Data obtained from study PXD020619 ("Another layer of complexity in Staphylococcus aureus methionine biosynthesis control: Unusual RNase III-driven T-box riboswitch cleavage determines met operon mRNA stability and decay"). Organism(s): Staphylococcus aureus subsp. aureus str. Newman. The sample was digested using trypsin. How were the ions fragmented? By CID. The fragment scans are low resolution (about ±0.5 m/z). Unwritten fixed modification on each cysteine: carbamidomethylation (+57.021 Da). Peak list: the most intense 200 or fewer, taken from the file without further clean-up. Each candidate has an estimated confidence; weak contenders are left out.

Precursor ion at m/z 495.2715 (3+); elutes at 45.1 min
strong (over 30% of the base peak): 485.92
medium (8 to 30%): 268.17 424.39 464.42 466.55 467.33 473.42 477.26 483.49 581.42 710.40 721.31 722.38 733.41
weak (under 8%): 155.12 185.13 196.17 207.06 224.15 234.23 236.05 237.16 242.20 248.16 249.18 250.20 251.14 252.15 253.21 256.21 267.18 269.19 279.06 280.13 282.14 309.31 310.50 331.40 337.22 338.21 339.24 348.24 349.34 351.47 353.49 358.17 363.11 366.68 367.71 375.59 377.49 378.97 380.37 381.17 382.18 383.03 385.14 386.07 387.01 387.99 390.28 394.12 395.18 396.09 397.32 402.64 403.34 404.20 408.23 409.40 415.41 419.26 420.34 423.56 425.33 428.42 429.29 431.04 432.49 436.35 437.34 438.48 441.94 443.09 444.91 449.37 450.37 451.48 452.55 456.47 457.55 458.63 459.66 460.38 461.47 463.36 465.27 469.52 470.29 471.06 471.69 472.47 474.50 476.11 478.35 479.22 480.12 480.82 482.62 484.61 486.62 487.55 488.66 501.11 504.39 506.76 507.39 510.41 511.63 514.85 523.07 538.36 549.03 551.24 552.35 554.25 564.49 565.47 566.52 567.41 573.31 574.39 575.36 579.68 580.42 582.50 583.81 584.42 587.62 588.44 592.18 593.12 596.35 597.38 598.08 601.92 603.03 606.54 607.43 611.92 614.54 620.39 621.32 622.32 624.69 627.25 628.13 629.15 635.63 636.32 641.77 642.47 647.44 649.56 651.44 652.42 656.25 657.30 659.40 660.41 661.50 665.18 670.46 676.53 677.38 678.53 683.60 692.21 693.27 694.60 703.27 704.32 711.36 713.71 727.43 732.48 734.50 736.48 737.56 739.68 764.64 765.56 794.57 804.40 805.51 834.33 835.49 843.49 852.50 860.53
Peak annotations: [(185.13, "y1"), (282.14, "y2"), (381.17, "y3"), (507.39, "b5"), (620.39, "b6"), (677.38, "b7"), (466.55, "b10++"), (733.41, "y7-NH3"), (621.32, "b6 iso1")]
Leading candidate: HVNVGLGGPTNGVPR(+10.01) [high, 99%]
Mods: a heavy SILAC label on R15 | Chemical formula: C57[13C]6H104N18[15N]4O19 | Intensity explained: 6% | Source protein: Formate--tetrahydrofolate ligase (fhs, A6QHR5) | Residues: 176-190 | Species: Staphylococcus aureus | Neutral mass: 1482.793 Da | Residues the ladder does not order: H1-G5, G8-T10, N11-G12